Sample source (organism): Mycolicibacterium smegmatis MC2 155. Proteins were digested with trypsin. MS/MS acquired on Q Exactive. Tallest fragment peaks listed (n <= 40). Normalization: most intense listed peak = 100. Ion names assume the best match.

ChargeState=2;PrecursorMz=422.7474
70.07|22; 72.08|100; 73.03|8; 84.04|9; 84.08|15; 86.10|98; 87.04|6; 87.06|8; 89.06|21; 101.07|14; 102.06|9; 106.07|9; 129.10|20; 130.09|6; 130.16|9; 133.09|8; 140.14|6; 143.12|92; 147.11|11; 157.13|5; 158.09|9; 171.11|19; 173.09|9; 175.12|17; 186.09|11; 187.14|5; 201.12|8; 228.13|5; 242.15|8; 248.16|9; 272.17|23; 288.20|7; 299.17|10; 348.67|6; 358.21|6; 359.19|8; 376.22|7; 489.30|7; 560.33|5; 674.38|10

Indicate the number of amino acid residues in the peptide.
8 residues in total.

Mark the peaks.
72.08 = imm(V) | 86.10 = imm(L/I) | 143.12 = a2 | 129.10 = y1-H2O | 171.11 = b2 | 84.08 = imm(K-NH3) | 101.07 = imm(Q) | 147.11 = y1 | 186.09 = int. NA | 674.38 = y6 | 299.17 = int. NAL | 248.16 = y2 | 158.09 = int. NA-CO | 84.04 = imm(Q-NH3) | 359.19 = y3-NH3 | 87.06 = imm(N) | 242.15 = int. LQ | 489.30 = y4 | 376.22 = y3 | 358.21 = y3-H2O | 130.09 = y1-NH3 | 560.33 = y5

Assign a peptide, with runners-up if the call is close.
AVNALQTK
Estimated probability: 99%
Alternative assignments: nothing close